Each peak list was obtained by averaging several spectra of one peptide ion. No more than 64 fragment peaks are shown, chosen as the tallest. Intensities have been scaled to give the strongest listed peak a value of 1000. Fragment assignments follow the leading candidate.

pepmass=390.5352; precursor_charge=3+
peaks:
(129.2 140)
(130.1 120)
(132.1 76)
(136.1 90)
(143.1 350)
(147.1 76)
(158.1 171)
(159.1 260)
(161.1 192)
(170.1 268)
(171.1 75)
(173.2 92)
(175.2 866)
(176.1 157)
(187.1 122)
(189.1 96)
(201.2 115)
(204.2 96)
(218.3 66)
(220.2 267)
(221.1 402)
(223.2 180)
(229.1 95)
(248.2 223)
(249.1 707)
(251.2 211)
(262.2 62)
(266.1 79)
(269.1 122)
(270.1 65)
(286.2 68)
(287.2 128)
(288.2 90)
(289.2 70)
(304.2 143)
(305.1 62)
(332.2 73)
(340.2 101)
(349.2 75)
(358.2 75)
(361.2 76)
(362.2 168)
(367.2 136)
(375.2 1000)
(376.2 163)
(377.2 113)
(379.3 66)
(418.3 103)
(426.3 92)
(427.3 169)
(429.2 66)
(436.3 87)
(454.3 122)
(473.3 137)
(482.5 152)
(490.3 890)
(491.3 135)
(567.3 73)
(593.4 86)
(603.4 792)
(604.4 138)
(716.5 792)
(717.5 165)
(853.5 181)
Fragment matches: 161.1 a_2, 175.2 y_1, 189.1 b_2, 286.2 y_2-H2O, 287.2 y_2-NH3, 304.2 y_2, 358.2 y_3-NH3, 375.2 y_3, 376.2 y_3+i, 426.3 a_4, 427.3 y_7²⁺, 436.3 b_4-H2O, 454.3 b_4, 490.3 y_4, 567.3 b_5, 603.4 y_5, 604.4 y_5+i, 716.5 y_6, 717.5 y_6+i, 853.5 y_7
Best candidate: STQHLLDAER, probability 99%
PTMs: none | Order not fixed by the main ion series: S1-T2

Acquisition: The biological material was derived from Zea mays. Acquired with HCD fragmentation. Expect fragment mass errors of up to 0.5 m/z.